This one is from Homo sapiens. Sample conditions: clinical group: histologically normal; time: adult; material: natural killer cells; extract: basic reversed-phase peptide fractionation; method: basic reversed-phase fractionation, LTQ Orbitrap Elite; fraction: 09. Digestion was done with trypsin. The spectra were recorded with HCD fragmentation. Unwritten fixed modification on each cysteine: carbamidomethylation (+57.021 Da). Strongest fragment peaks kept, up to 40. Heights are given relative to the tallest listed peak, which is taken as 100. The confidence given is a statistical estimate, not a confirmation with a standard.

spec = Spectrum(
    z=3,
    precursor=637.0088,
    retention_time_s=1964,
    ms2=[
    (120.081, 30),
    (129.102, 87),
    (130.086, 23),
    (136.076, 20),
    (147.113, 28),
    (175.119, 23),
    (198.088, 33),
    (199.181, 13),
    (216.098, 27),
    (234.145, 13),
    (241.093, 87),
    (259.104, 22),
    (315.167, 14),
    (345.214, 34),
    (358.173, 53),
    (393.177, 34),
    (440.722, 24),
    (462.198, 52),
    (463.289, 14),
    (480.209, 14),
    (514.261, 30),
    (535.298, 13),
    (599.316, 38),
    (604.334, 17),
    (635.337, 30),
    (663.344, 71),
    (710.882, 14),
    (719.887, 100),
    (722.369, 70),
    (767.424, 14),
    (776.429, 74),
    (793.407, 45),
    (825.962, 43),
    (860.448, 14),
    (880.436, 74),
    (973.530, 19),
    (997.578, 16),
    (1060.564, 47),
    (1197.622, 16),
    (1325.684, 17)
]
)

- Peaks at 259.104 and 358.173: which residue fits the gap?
  The gap comes to 99.069. The residue that fits is valine (V), residue mass 99.068.

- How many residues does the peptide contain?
  A total of 17 residues.

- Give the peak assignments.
  y1 +K = 147.113, y3 +PT = 345.214, y7 = 860.448, y8 +I = 973.530, y9 +S = 1060.564, y10 +H = 1197.622, y10(2+) = 599.316, y12 +GA = 1325.684, y12(2+) = 663.344, y13(2+) +L = 719.887, y14(2+) +I = 776.429, y15(2+) +V = 825.962, b2 +(carb)-SQ = 259.104, b3 +V = 358.173, y1-H2O = 129.102, y1-NH3 = 130.086, y13-H2O(2+) = 710.882, y14-H2O(2+) = 767.424, b2-H2O = 241.093

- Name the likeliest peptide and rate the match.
  (carb)-SQVILGAHSITREEPTK
Certainty: secure, 99%